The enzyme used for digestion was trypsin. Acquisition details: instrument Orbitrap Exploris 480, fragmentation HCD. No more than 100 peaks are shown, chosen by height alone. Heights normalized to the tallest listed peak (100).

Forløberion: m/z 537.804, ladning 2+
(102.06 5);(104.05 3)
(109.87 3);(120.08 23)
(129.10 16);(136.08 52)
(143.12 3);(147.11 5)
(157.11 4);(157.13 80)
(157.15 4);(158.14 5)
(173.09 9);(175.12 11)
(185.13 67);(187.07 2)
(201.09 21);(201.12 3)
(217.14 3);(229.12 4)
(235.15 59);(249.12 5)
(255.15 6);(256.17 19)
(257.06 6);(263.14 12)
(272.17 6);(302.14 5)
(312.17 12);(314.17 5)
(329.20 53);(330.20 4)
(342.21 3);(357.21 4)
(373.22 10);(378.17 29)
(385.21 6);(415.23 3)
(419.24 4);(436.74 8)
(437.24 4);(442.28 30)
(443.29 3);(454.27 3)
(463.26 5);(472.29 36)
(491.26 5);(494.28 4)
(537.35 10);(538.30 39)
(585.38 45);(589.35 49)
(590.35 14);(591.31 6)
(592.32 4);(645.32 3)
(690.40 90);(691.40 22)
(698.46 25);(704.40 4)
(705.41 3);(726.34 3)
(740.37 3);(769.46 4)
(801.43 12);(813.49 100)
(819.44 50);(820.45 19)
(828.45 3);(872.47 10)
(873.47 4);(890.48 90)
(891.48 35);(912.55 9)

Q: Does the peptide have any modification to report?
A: No reportable modification.

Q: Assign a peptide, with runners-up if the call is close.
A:
1) ALAETFLPGR (98%)

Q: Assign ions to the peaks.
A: 175.12 y1, 329.20 y3, 442.28 y4, 589.35 y5, 690.40 y6, 819.44 y7, 890.48 y8, 185.13 b2, 256.17 b3, 385.21 b4, 157.11 y1-H2O, 312.17 y3-NH3, 801.43 y7-H2O, 872.47 y8-H2O, 436.74 y8-H2O^2, 157.13 a2, 173.09 int AE-CO, 201.09 int AE, 249.12 int TF, 302.14 int AET, 314.17 int LAE, 102.06 imm(E), 120.08 imm(F), 158.14 a2+i, 330.20 y3+i, 437.24 y8-H2O^2+i, 443.29 y4+i, 590.35 y5+i, 691.40 y6+i, 820.45 y7+i, 873.47 y8-H2O+i, 891.48 y8+i
Looks chimeric with: YVDLIVTPR, 2+, precursor 538.31. Ions: 263.14 b2, 272.17 y2, 373.22 y3, 378.17 b3, 472.29 y4, 585.38 y5, 698.46 y6, 813.49 y7, 912.55 y8